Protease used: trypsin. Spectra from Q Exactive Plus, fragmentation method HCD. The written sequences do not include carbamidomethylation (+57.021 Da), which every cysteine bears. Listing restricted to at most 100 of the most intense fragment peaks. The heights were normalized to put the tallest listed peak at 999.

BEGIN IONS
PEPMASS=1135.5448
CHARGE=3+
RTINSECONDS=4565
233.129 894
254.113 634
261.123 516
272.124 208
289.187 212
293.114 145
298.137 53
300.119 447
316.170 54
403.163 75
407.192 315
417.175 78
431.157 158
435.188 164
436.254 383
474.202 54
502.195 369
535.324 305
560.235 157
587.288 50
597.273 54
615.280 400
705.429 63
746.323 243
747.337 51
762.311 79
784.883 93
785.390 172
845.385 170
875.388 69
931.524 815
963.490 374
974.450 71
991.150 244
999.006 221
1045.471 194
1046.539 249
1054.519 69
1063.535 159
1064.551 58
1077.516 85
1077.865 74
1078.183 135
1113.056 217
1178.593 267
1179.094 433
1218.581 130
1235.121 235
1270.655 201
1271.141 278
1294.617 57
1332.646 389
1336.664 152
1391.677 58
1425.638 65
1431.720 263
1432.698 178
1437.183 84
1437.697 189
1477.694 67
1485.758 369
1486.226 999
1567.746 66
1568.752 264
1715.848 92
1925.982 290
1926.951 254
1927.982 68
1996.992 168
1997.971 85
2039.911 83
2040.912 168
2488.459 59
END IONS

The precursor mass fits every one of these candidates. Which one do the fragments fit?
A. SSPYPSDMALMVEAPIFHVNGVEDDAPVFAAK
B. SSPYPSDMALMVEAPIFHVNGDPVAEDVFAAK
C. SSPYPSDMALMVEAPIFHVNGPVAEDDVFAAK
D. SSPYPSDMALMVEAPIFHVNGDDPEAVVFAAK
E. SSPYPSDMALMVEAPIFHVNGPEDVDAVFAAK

D
Counting the matched b and y ions gives 21 for A, 22 for B, 21 for C, 24 for D and 21 for E.

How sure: firm
Matched peaks:
ion	m/z
PY-28 internal	233.129
y(9)	931.524
b(3)-18	254.113
PY internal	261.123
PSD internal	300.119
y(22)^2 isotope	1179.094
PSDMAL internal	615.280
y(13)	1332.646
y(4)	436.254
y(18)^2	963.490
PSDMA internal	502.195
a(4)	407.192
y(5)	535.324
y(18)	1925.982
y(22)^2	1178.593
y(15)	1568.752
y(14)	1431.720
y(10)	1046.539
y(23)^2	1235.121
y(19)^2	999.006
y(21)^2	1113.056
y(3)	289.187
b(3)	272.124
y(24)^2	1270.655
y(27)^2 isotope	1437.697
y(15)^2 isotope	785.390
y(19)	1996.992
b(4)	435.188
y(20)^2	1063.535
PSDM internal	431.157
PYPSD internal	560.235
y(12)	1218.581
y(15)^2	784.883
y(16)	1715.848
y(30)^3	1077.516
y(27)^2	1437.183
b(4)-18	417.175
y(20)-18^2	1054.519
y(7)	705.429
MAL internal	316.170
EAP internal	298.137